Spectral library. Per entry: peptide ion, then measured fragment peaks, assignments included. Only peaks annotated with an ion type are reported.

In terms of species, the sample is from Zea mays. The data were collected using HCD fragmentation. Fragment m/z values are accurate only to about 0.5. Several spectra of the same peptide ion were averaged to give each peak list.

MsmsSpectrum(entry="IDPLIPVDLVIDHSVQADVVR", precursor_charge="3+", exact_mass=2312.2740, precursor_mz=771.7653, mzs=np.array([201.16, 211.21, 326.24, 373.35, 439.33, 524.42, 669.63, 687.53, 872.77, 873.57, 881.74, 938.28, 976.64, 1010.61, 1020.63, 1091.65, 1125.64, 1238.72, 1239.70, 1337.82]), intensities=np.array([6, 39, 14, 7, 10, 11, 5, 6, 10, 11, 100, 17, 2, 18, 5, 12, 17, 31, 17, 8]), annotation=["a2", "b2-H2O", "b3", "y3", "b4", "a5", "y12++", "y6", "y16-H2O++", "y8", "y16++", "y17++", "b9", "y9", "b19++", "y20-H2O++", "y10", "y11", "y11 iso1", "y12"])
Estimated confidence: 0.98

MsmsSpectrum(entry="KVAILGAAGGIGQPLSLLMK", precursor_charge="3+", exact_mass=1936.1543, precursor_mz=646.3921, mzs=np.array([129.13, 278.18, 391.27, 401.37, 412.30, 591.26, 653.49, 704.53, 801.57, 802.52, 838.60, 951.59, 986.61]), intensities=np.array([50, 22, 33, 38, 21, 24, 29, 17, 100, 42, 51, 15, 31]), annotation=["y1-H2O", "y2", "y3", "y7++", "b4", "y5", "b7", "y6", "y7", "y7 iso1", "b10", "b11", "y9"])
Estimated confidence: 0.99

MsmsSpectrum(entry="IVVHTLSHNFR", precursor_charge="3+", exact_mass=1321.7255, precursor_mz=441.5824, mzs=np.array([175.20, 185.22, 195.17, 213.24, 225.15, 287.25, 322.22, 330.83, 338.10, 419.28, 421.32, 436.29, 497.33, 506.43, 546.97, 555.73, 573.38, 660.42, 661.40, 773.49, 774.49, 856.53, 857.54, 874.53, 875.51, 1011.57]), intensities=np.array([34, 63, 8, 22, 8, 10, 14, 9, 27, 11, 7, 33, 48, 31, 14, 7, 19, 50, 11, 56, 16, 16, 10, 100, 29, 9]), annotation=["y1", "a2", "b2-H2O", "b2", "b4++", "y4++", "y2", "y5++", "y8+++", "y3-NH3", "a4", "y3", "y8-H2O++", "y8++", "y9-H2O++", "y9++", "y4", "y5", "y5 iso1", "y6", "y6 iso1", "y7-H2O", "y7-H2O iso1", "y7", "y7 iso1", "y8"])
Estimated confidence: 0.99